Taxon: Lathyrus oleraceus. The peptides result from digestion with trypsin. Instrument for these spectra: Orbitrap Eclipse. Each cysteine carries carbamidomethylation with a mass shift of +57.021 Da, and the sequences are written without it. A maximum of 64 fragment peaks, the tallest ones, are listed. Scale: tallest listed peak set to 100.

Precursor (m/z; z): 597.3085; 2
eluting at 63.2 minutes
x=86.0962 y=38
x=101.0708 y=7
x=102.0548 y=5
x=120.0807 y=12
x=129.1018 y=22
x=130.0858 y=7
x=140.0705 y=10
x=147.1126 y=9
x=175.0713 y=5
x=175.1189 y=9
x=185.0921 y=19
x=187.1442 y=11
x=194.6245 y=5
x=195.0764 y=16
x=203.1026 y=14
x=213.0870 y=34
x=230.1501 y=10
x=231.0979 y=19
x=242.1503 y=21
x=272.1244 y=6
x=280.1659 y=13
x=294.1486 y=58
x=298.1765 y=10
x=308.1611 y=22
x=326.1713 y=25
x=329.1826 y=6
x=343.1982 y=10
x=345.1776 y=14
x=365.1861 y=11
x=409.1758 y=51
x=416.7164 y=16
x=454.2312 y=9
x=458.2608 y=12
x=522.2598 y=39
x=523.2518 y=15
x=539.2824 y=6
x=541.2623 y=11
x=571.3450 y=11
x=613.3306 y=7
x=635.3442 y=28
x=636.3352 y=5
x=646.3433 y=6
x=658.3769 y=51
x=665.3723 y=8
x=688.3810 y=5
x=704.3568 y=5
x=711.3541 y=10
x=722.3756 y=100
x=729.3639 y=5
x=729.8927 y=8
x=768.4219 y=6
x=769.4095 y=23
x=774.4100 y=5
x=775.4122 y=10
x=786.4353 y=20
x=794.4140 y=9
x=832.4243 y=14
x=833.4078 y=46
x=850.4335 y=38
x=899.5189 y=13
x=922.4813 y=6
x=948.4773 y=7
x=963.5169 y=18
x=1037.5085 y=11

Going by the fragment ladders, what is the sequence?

Precursor (2+) at m/z 597.3085: neutral mass 1192.602 Da.

With water plus a proton (19.018) as the starting point, the y ladder from the C-terminus reads:
y1 147.1126: +128.0948 = K
y2 294.1486: +147.0360 = M(+15.99)
y3 409.1758: +115.0272 = D
y4 522.2598: +113.0840 = L/I
y5 635.3442: +113.0844 = L/I
y6 722.3756: +87.0314 = S
y7 850.4335: +128.0579 = Q
y8 963.5169: +113.0834 = L/I
Step from the last y ion to MH+: 230.09 = a gap that may be E + T, or M + V (this step gives no order)

Putting the steps together: <230.09>LQSLLDM(ox)K. This is not a full sequence. I and L are not distinguished.

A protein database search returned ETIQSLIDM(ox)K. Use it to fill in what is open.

Gap 230.09 -> ET (230.090)
The whole peptide comes to 1192.601 Da, against 1192.602 measured.

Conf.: confident
Marked peaks:
722.38 → y_6
294.15 → y_2
409.18 → y_3
658.38 → y_6-CH4SO
833.41 → y_7-NH3
522.26 → y_4
86.10 → imm. L/I
850.43 → y_7
213.09 → b_2-H2O
635.34 → y_5
326.17 → b_3-H2O
129.10 → y_1-H2O
242.15 → int IQ
786.44 → y_7-CH4SO
231.10 → b_2
963.52 → y_8
416.72 → y_7-H2O++
832.42 → y_7-H2O
345.18 → y_3-CH4SO
203.10 → a_2
899.52 → y_8-CH4SO
458.26 → y_4-CH4SO
541.26 → b_5-H2O
571.35 → y_5-CH4SO
230.15 → y_2-CH4SO
343.20 → int TIQ
147.11 → y_1
454.23 → b_4-H2O
101.07 → imm. Q
130.09 → y_1-NH3
768.42 → b_7-NH3
329.18 → int IQS
102.05 → a_1